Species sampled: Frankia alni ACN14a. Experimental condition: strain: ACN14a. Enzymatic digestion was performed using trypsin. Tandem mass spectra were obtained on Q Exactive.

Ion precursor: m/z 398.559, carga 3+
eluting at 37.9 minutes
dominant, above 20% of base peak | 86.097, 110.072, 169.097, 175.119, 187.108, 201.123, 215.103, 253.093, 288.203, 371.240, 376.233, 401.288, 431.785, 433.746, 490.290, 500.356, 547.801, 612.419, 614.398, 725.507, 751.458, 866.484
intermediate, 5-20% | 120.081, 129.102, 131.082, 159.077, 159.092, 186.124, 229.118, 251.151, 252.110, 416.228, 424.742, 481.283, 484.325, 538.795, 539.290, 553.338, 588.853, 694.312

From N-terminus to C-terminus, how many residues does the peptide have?
A total of 10 residues.

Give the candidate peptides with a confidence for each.
VDLDHNVLIR - almost certain, 99%

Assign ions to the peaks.
376.233	y(6)^2
614.398	y(5)
175.119	y(1)
110.072	imm H
201.123	DL-28 internal
86.097	imm L/I
547.801	y(9)^2
433.746	y(7)^2
401.288	y(3)
751.458	y(6)
500.356	y(4)
866.484	y(7)
187.108	a(2)
215.103	b(2)
490.290	y(8)^2
253.093	DH internal
288.203	y(2)
229.118	DL internal
539.290	y(9)-17^2
481.283	y(8)-18^2
424.742	y(7)-18^2
694.312	b(6)
252.110	HN internal
538.795	y(9)-18^2

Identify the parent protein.
Peroxynitrite isomerase (FRAAL0948, Q0RS51), residues 90 to 99.